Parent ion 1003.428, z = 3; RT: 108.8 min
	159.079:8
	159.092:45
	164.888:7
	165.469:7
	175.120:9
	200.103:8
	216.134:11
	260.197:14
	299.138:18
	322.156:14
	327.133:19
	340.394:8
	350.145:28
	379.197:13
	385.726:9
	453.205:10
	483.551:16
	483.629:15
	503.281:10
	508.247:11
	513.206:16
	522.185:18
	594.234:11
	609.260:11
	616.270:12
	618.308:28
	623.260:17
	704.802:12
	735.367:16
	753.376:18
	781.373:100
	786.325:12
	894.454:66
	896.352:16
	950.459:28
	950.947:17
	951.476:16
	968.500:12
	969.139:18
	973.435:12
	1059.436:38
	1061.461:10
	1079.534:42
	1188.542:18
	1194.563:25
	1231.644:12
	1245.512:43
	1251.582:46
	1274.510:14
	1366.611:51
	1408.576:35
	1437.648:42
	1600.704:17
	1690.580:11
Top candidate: SKYEDGSEYWYYADGDGQIYS(+27.99)NEIK [0.90]
PTMs: formylation on S21; Formula: C135H182N30O49; Theoretical neutral mass: 3007.2672 Da; Explained intensity: 65%; Backbone bonds with an ion: 18 of 24; Protein's organism: [Clostridium] asparagiforme; Observed mass: 3007.262 Da; Order not fixed by the main ion series: S1-K2, G6-E8, G17-Q18, N22-E23, I24-K25
Annotated peaks: y2 (260.197), y4 (503.281), y5 (618.308), y6 (781.373), y7 (894.454), y9 (1079.534), y10 (1194.563), y11 (1251.582), y12 (1366.611), y13 (1437.648), y14 (1600.704), b2 (216.134), b3 (379.197), b4 (508.247), b5 (623.260), b8 (896.352), b9 (1059.436), b10 (1245.512), b11 (1408.576), b12++ (786.325), int. YY-CO (299.138), int. YY (327.133), int. YS(+27.99)NE (522.185), imm W (159.092)

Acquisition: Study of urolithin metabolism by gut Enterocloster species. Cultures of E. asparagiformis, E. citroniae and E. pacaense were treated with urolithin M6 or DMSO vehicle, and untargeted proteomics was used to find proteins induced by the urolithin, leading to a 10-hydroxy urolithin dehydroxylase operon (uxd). Recorded for this sample: material: cell lysate; treatment: vehicle (DMSO); time: 4 h. Cleavage enzyme: trypsin. Source instrument: Orbitrap Fusion.